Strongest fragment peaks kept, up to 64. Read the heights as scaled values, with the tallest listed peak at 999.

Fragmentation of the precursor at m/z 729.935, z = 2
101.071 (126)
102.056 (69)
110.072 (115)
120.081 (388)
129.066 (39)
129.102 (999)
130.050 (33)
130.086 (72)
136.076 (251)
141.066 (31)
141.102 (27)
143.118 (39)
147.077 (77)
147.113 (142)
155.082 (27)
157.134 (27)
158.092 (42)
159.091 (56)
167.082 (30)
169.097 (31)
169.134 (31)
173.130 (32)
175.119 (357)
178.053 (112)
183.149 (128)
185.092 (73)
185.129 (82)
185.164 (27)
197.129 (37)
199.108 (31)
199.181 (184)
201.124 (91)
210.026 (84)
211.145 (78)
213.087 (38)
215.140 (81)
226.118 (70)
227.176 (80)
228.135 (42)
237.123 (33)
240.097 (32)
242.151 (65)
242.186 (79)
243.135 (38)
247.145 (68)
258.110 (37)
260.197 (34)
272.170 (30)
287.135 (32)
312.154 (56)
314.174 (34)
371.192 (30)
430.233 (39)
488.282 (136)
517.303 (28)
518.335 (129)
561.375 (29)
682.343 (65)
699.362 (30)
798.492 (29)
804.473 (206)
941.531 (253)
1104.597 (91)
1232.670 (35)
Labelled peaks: {"y1 +K": 147.113, "y2 +L": 260.197, "y4 +QE": 517.303, "y8": 941.531, "y9 +Y": 1104.597, "b2 +LL": 227.176, "b4 +KY": 518.335, "y1-H2O": 129.102, "y1-NH3": 130.086, "y2-H2O": 242.186, "a2": 199.181, "PDV internal": 312.154, "IQE internal": 371.192, "PDVIQE internal": 682.343, "imm. Q": 101.071, "imm. E": 102.056, "imm. Y": 136.076}
What it could be:
#1 LLKYPDVIQELK | very high
Modifications: none
Calculated monoisotopic mass: 1457.8494 Da
Protein match: Metal transporter CNNM4 (CNNM4, Q6P4Q7)
Protein positions: 578-589
Species: Homo sapiens
Observed mass: 1457.855 Da

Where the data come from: The sample originates from Homo sapiens. Sample conditions: material: colon tissue; method: LC-MS/MS, Q Exactive HF. Proteins were digested with trypsin. Fragmentation mode: HCD.